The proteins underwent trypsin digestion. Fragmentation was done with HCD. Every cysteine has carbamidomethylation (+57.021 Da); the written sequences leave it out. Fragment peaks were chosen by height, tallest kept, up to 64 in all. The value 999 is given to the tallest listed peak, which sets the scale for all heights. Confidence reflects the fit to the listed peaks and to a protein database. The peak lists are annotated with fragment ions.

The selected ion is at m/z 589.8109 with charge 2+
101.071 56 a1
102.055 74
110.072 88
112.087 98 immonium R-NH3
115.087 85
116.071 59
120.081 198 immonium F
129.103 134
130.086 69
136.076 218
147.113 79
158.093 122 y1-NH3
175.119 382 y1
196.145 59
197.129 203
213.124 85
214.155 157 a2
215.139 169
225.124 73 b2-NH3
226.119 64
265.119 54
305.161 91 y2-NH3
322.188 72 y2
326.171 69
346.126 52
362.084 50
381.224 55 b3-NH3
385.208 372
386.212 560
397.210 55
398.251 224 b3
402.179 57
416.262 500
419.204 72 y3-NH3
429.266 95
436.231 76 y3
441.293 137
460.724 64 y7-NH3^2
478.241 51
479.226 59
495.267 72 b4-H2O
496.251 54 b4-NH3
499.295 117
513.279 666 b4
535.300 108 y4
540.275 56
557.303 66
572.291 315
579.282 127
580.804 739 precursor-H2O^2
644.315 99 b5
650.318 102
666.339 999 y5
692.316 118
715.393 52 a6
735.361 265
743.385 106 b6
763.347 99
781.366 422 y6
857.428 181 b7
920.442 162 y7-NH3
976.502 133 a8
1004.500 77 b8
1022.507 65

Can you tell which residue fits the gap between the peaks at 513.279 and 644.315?
Observed difference: 131.036. Matching residue: methionine (M). Residue mass: 131.040.

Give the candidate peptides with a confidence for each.
QIRN(+0.98)MVNFR
Match probability: 99%
Competing matches: nothing close